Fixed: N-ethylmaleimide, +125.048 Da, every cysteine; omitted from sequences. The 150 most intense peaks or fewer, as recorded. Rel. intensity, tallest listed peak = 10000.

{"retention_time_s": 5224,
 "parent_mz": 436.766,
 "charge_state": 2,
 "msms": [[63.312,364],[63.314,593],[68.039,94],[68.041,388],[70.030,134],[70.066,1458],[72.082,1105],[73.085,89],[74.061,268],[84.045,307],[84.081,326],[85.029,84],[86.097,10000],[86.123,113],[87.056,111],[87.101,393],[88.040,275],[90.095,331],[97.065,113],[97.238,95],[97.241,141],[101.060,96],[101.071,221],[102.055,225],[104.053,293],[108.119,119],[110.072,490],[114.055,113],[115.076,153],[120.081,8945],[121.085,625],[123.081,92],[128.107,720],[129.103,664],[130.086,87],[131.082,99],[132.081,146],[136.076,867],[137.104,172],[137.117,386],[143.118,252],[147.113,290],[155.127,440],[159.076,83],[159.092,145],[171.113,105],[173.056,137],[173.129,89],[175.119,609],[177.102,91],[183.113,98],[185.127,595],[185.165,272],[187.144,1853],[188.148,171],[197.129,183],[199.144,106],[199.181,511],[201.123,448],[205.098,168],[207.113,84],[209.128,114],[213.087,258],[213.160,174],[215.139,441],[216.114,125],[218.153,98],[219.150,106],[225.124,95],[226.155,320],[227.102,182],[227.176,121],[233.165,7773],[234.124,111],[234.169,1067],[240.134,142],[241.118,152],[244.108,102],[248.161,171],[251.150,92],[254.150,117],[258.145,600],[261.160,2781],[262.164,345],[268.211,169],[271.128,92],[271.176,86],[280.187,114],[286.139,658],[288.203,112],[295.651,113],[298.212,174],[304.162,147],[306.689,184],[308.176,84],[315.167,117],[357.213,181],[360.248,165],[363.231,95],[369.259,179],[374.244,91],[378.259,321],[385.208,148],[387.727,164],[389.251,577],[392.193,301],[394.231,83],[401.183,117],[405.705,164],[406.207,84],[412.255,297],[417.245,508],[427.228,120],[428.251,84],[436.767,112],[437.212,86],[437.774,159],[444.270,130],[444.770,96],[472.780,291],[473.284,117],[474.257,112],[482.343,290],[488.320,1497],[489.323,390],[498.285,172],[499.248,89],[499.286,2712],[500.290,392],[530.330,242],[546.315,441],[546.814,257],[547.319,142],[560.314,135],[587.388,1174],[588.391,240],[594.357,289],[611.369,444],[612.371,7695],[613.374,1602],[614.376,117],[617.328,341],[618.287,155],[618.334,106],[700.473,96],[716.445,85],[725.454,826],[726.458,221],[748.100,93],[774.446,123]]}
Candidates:
1. FLLSNLR[+10.0083] (prob. 0.99)
Modifications: a heavy SILAC label on R7 | Calculated mass: 871.5155 Da | Cleavages seen: 6 of 6 | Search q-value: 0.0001 | Precursor neutral mass: 871.517 Da | Order not fixed by the main ion series: none
Explained peaks:
185.127 → y1 +R[+10.0083]
298.212 → y2 +L
412.255 → y3 +N
499.286 → y4 +S
612.371 → y5 +L
306.689 → y5++
725.454 → y6 +L
363.231 → y6++
261.160 → b2 +FL
374.244 → b3 +L
594.357 → y5-H2O
233.165 → a2
428.251 → precursor-NH3++
436.767 → precursor++
173.129 → LS-CO internal
183.113 → LS-H2O internal
199.181 → LL-CO internal
201.123 → LS internal
227.176 → LL internal
315.167 → LSN internal
86.097 → imm. L/I
87.056 → imm. N
120.081 → imm. F
87.101 → imm. L/I isotope
121.085 → imm. F isotope
234.169 → a2 isotope
262.164 → b2 isotope
500.290 → y4 isotope
613.374 → y5 isotope
614.376 → y5 2nd isotope
726.458 → y6 isotope

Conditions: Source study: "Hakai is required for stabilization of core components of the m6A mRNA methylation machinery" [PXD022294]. Sample: Drosophila melanogaster. Recorded for this sample: strain: S2R+; material: cells; silac mix: Hakai knockdown (heavy) vs lacZ control knockdown (light), forward. Cleavage enzyme: trypsin. Fragmentation by HCD; spectra measured on Q Exactive Plus.